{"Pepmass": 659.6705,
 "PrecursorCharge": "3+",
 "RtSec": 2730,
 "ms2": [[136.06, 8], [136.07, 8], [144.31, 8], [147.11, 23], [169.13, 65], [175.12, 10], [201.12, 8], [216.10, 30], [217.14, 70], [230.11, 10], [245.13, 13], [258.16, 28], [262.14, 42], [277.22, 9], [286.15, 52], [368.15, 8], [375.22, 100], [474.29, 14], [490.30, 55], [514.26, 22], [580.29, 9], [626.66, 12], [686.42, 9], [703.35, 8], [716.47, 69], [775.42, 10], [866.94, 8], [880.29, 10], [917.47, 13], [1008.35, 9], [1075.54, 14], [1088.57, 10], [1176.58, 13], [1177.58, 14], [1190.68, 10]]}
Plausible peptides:
#1 LMSQLDLTSASHLGTSTSK	very likely, 90%
PTMs: none
Monoisotopic mass: 1975.9885 Da
Bonds covered: 7 of 18
Protein's organism: Saccharomyces cerevisiae
Neutral mass: 1975.990 Da
Fragment annotation:
* 147.11 = y1
* 217.14 = a2
* 245.13 = b2
* 262.14 = y5 2+
* 580.29 = y6
* 866.94 = y17 2+
* 917.47 = y9
* 1075.54 = y11
* 1176.58 = y12
* 1177.58 = y12 M+1

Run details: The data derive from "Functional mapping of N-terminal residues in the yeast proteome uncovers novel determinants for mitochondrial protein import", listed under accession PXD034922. Source species: Saccharomyces cerevisiae. Experimental condition: strain: BY4741; material: cells; genotype: ARD1-protein A tagged; treatment: bait Ard1p (NatA); extract: IgG affinity purification of translating ribosomes (sel-TRAP). The protease used was trypsin. Instrument: Q Exactive, HCD.